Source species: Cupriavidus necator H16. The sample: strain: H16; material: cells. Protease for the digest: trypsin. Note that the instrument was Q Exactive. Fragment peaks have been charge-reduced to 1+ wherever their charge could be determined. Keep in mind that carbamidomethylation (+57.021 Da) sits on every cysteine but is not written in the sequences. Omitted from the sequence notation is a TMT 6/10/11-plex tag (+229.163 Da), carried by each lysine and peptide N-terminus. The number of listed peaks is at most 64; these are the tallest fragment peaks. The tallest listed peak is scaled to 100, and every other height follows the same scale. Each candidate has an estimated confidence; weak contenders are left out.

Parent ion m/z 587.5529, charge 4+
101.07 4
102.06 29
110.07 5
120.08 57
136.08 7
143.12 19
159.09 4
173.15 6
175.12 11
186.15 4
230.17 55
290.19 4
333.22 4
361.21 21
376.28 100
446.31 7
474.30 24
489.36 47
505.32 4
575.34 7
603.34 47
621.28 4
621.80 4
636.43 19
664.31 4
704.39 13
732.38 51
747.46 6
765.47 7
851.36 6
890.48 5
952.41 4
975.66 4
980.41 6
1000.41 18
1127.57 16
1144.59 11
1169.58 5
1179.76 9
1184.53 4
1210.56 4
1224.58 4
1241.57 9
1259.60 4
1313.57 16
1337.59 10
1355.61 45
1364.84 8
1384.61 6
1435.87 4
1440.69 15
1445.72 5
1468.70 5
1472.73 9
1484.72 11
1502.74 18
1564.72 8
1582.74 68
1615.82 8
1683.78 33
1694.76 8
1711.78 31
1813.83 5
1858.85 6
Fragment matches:
mz,ion
376.28,y1
489.36,y2
636.43,y3
765.47,y4
1445.72,y10
1502.74,y11
1615.82,y12
361.21,b1
474.30,b2
603.34,b3
732.38,b4
1241.57,b9
1355.61,b10
1468.70,b11
1582.74,b12
1711.78,b13
1858.85,b14
747.46,y4-H2O
621.80,y8-NH3^2
1484.72,y11-H2O
1337.59,b10-H2O
1564.72,b12-H2O
1694.76,b13-NH3
333.22,a1
575.34,a3
704.39,a4
1440.69,a11
1683.78,a13
102.06,E immonium
120.08,F immonium
230.17,whole tag
Best match: MLEEIGSVDNINEFIK with a calcium ion in place of two protons (+37.947 Da) (unlocalised)
P(correct): 90%
Protein's organism: Cupriavidus necator